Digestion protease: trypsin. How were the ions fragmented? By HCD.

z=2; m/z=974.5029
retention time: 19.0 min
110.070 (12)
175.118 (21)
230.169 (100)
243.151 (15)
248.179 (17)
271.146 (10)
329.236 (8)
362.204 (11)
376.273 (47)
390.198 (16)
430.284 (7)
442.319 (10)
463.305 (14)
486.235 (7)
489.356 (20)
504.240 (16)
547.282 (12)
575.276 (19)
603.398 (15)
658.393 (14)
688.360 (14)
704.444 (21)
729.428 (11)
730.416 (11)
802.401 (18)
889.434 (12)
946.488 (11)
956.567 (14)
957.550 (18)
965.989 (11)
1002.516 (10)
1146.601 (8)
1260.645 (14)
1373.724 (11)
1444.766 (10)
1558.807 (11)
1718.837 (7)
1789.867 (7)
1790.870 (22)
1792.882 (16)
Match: [TMT6plex]-C[Carbamidomethyl]NALNSLSENQSLLR
Confidence: almost certain, 99%
Not ruled out: -
Modified residues: a TMT 6/10/11-plex tag on the N-terminus and carbamidomethylation on C1 | Bonds covered: 9 of 14 | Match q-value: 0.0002 | Observed mass: 1946.991 Da | Order not shown by the fragments: S8-E9, N10-L14
Annotated peaks: y_1 175.12 | intact tag 230.17 | a_1 362.20 | b_1 390.20 | b_2 504.24 | a_3 547.28 | b_3 575.28 | b_4 688.36 | y_6 730.42 | b_5 802.40 | b_6 889.43 | y_8 946.49 | parent-NH3 2+ 965.99 | b_7 1002.52 | y_10 1146.60 | y_11 1260.65 | y_12 1373.72 | y_13 1444.77 | y_14 1558.81